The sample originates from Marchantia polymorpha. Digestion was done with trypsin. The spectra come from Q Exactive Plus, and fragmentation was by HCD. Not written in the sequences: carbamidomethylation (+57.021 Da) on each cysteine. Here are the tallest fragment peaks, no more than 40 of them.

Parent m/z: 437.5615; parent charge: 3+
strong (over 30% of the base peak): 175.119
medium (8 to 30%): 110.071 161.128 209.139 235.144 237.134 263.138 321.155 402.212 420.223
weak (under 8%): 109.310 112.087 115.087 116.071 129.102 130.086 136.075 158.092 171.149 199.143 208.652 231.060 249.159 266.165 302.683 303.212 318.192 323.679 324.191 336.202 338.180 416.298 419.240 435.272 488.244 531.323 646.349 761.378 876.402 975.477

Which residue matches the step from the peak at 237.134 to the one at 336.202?
Observed difference: 99.068. Matching residue: valine (V). Residue mass: 99.068.

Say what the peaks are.
175.119 y(1) | 303.212 y(2) | 416.298 y(3) | 208.652 y(3)^2+ | 531.323 y(4) | 266.165 y(4)^2+ | 646.349 y(5) | 323.679 y(5)^2+ | 761.378 y(6) | 876.402 y(7) | 975.477 y(8) | 488.244 y(8)^2+ | 237.134 b(2) | 336.202 b(3) | 435.272 b(4) | 158.092 y(1)-NH3 | 318.192 b(3)-H2O | 209.139 a(2) | 171.149 internal-VV-CO | 199.143 internal-VV | 231.060 internal-N(deam)D | 110.071 Imm-H | 112.087 Imm-R-NH3

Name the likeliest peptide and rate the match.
{"HVVVN(deam)DDDLKR": 0.99}

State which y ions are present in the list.
y1, y2, y3, y4, y5, y6, y7 and y8.

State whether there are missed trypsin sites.
Cleavage did not occur after K10; the total is 1.